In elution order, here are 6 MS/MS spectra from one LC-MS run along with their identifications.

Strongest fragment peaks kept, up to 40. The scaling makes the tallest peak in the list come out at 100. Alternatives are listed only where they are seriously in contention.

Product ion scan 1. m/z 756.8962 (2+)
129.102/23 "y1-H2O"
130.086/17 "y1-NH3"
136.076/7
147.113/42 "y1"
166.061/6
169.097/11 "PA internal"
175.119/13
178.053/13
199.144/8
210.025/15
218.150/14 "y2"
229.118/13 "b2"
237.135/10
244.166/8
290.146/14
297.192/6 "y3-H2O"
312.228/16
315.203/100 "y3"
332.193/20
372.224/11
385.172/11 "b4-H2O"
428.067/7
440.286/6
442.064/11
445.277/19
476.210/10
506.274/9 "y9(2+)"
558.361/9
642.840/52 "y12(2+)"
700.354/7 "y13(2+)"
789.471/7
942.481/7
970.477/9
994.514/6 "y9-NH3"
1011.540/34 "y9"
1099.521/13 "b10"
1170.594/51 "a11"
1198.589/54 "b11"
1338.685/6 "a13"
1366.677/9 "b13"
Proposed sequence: LDSSVPRPSC(cam)VPAK
Reliability: very high, 99%
PTMs: carbamidomethylation on C10 | Formula: C64H109N19O21S | Error: +0.8 ppm

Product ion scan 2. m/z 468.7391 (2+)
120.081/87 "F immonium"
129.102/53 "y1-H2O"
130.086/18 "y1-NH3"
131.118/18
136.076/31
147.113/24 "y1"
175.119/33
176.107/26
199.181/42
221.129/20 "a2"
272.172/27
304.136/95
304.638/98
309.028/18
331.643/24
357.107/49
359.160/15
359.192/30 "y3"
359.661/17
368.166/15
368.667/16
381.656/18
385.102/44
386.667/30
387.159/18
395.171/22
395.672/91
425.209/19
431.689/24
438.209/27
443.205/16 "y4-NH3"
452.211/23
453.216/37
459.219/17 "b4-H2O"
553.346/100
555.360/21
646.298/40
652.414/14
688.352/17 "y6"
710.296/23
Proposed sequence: FTVETPDK
Reliability: high, 90%
PTMs: none | Formula: C42H65N9O15 | Error: +3.9 ppm

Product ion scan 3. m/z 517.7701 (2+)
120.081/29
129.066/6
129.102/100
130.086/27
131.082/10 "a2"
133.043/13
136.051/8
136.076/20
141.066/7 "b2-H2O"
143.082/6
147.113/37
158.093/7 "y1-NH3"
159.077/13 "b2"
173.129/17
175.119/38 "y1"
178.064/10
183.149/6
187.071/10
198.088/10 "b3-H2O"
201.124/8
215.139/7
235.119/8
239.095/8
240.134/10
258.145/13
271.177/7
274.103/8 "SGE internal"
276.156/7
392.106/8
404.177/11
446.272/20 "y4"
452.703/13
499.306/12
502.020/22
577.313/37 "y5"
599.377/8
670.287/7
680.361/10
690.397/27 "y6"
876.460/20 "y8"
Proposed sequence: ASGELMTVAR
Reliability: very high, 99%
PTMs: none | Formula: C42H75N13O15S | Error: +2.9 ppm

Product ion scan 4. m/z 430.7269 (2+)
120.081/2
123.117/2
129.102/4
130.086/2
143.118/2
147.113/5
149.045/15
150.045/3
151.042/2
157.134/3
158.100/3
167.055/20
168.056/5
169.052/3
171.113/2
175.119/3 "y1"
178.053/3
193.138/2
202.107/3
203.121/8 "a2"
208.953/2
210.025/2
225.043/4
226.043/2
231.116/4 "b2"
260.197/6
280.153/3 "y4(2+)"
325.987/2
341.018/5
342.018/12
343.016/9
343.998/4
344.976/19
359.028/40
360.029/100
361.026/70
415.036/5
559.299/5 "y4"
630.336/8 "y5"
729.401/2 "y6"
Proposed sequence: MVAPWTR
Reliability: high, 90%
PTMs: none | Formula: C39H61N11O9S | Error: +2.1 ppm

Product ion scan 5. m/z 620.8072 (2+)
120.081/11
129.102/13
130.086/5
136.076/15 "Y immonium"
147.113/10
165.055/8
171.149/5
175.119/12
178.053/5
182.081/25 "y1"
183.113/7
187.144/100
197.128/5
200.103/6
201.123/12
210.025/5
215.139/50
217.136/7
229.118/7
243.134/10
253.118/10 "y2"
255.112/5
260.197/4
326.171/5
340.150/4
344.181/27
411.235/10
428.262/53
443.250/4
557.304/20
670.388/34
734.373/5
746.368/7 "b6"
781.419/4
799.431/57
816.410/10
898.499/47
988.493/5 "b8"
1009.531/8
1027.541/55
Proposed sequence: KLMMNQLEAY
Reliability: high, 90%
PTMs: none | Formula: C54H89N13O16S2 | Error: +0.5 ppm

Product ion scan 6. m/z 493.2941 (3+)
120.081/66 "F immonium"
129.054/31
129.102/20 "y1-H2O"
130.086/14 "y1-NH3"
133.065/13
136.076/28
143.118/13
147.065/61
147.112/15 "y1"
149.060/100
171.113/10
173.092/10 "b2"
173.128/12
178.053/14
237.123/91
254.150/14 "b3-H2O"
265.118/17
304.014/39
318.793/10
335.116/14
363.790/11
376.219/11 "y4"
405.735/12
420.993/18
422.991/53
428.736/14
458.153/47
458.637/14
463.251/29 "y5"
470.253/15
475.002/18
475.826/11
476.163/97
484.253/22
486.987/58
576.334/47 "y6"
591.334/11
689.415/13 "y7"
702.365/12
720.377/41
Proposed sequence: ATVAVLSFILSSAAK
Reliability: high, 90%
PTMs: none | Formula: C68H116N16O20 | Error: +3.6 ppm

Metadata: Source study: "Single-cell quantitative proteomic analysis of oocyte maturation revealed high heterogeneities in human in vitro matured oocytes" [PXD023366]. Biological source: Homo sapiens. Single oocytes lysed in RapiGest, reduced with DTT, alkylated with iodoacetamide, digested with trypsin, desalted on StageTips; label-free LC-MS/MS on a Q Exactive HF. Sample details: material: oocyte (single cell); time: germinal vesicle stage; treatment: none (immature). Enzyme used for proteolysis: trypsin. MS2 spectra: HCD, acquired on Q Exactive HF.